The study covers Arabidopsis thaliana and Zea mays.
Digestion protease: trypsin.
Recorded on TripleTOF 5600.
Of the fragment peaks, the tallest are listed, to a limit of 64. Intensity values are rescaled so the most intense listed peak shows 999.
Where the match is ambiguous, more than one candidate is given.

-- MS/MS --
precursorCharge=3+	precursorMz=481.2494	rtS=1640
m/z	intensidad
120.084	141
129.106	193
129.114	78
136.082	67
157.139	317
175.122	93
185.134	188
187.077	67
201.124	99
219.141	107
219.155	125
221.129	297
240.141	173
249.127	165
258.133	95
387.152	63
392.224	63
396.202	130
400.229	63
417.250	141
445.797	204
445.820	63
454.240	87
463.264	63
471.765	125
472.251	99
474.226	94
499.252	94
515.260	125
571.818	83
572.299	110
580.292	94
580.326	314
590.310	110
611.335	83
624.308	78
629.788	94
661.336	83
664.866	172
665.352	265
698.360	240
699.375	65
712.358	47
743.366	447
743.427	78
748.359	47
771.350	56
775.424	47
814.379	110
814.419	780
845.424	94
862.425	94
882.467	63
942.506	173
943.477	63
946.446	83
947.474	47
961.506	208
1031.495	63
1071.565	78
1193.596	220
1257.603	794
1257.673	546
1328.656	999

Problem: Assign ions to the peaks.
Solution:
- 175.122: y(1) +R
- 417.250: y(3) +LE
- 580.292: y(4) +Y
- 743.366: y(5) +Y
- 814.419: y(6) +A
- 942.506: y(7) +K
- 471.765: y(7)++
- 1071.565: y(8) +E
- 571.818: y(9)++ +A
- 1257.603: y(10) +D
- 1328.656: y(11) +A
- 185.134: b(2) +LA
- 699.375: b(7)
- 862.425: b(8) +Y
- 400.229: y(3)-NH3
- 463.264: y(7)-NH3++
- 845.424: b(8)-NH3
- 157.139: a(2)
- 187.077: AD internal
- 387.152: ADAE internal
- 129.114: R immonium

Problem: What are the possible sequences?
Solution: LADAEKAYYLER [0.99]